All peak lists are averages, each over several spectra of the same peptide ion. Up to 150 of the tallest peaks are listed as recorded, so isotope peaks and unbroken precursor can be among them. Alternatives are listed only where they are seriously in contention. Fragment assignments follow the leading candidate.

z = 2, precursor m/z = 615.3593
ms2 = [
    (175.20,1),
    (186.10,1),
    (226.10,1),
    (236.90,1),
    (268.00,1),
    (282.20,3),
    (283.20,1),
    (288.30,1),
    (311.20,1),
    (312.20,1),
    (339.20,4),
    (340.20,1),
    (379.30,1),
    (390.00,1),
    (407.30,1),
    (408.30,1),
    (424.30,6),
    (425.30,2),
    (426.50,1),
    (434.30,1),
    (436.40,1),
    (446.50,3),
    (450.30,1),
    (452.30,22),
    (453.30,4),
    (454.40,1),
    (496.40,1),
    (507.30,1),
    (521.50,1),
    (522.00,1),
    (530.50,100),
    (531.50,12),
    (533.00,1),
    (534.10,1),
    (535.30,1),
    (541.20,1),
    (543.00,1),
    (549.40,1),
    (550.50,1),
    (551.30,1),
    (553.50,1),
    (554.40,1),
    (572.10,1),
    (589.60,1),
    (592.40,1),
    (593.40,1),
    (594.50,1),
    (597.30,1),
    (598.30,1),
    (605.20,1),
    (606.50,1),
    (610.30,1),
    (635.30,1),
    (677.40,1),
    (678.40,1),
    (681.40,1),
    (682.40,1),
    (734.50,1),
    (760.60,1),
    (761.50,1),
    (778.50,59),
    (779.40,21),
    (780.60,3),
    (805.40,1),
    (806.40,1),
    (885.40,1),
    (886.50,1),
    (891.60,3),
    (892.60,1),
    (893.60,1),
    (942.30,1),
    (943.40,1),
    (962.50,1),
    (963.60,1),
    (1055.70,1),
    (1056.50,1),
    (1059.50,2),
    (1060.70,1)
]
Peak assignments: 425.30 (y3), 778.50 (y8), 891.60 (y9), 446.50 (y9 2+), 530.50 (y11 2+), 339.20 (b4), 452.30 (b5), 424.30 (a5), 453.30 (b5 iso1), 779.40 (y8 iso1), 892.60 (y9 iso1)
Putative peptide: GIPALPAGGAHIR
Estimated probability: 0.90
Elemental formula: C55H92N18O14
Calculated monoisotopic mass: 1228.7040 Da
Intensity explained: 83%
Bonds covered: 4 of 12
From protein: Chaperone protein HscA (hscA, P0A6Z1)
Residues: 458-470
Taxon: Escherichia coli
Stretches of unproven order: G1-I2, P3-A4, P6-A10, H11-R13

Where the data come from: Derived from Escherichia coli. Fragmentation was carried out by CID. Fragment masses are of low resolution, good to about 0.5 m/z.